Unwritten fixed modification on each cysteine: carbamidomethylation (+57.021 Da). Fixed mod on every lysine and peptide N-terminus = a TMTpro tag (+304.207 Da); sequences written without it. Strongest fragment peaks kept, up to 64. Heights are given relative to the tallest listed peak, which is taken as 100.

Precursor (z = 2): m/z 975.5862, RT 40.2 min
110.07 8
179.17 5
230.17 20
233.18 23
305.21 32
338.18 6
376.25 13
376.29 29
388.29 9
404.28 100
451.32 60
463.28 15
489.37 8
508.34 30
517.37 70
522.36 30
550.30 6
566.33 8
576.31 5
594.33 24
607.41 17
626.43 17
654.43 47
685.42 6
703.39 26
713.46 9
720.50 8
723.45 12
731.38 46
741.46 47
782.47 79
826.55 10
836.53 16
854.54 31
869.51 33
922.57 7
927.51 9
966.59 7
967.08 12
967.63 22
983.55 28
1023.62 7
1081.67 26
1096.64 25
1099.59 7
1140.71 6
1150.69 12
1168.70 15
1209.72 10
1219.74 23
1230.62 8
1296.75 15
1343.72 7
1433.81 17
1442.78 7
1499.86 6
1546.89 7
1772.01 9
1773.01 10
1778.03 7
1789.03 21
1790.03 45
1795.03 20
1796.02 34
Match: VIHSILNSPYAK
Probability: 99%
Next best: n/a
PTMs: only the fixed ones; Molecular formula: C78[13C]14H150N18[15N]4O23; Calculated monoisotopic mass: 1949.1595 Da; Bond coverage: 11 of 11; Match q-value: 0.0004; Order not fixed by the main ion series: none
Interpreted peaks:
110.07 8 H immonium
179.17 5 ?
230.17 20 ?
233.18 23 ?
305.21 32 intact tag
338.18 6 int IHS
376.25 13 ?
376.29 29 a1
388.29 9 ?
404.28 100 b1
451.32 60 y1
463.28 15 ?
489.37 8 a2
508.34 30 ?
517.37 70 b2
522.36 30 y2
550.30 6 ?
566.33 8 ?
576.31 5 ?
594.33 24 ?
607.41 17 ?
626.43 17 a3
654.43 47 b3
685.42 6 y3
703.39 26 ?
713.46 9 a4
720.50 8 ?
723.45 12 b4-18
731.38 46 ?
741.46 47 b4
782.47 79 y4
826.55 10 a5
836.53 16 b5-18
854.54 31 b5
869.51 33 y5
922.57 7 ?
927.51 9 ?
966.59 7 ?
967.08 12 precursor-17(2+)
967.63 22 b6
983.55 28 y6
1023.62 7 ?
1081.67 26 b7
1096.64 25 y7
1099.59 7 ?
1140.71 6 a8
1150.69 12 b8-18
1168.70 15 b8
1209.72 10 y8
1219.74 23 ?
1230.62 8 ?
1296.75 15 y9
1343.72 7 ?
1433.81 17 y10
1442.78 7 ?
1499.86 6 b11
1546.89 7 y11
1772.01 9 ?
1773.01 10 ?
1778.03 7 ?
1789.03 21 ?
1790.03 45 ?
1795.03 20 ?
1796.02 34 ?
Likely interfering peptide: ASMHPVTAMLVGK (2+, m/z 975.56): 463.28 is b2 | 508.34 is y2 | 594.33 is b3 | 607.41 is y3 | 720.50 is y4 | 731.38 is b4 | 922.57 is y6 | 927.51 is b6 | 1023.62 is y7 | 1099.59 is b8 | 1219.74 is y9 | 1230.62 is b9 | 1343.72 is b10 | 1442.78 is b11

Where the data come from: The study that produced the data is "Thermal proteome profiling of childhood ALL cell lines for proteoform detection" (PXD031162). The material is from Homo sapiens. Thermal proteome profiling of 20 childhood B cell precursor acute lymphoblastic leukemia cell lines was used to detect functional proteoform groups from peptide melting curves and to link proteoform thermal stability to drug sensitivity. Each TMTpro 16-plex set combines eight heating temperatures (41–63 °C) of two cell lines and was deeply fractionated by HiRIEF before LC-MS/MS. Sample details: material: cells; health: childhood B cell precursor acute lymphoblastic leukemia; extract: soluble protein after heat treatment; fraction: 56. Cleaved with trypsin. Recorded with HCD fragmentation (instrument: Q Exactive HF).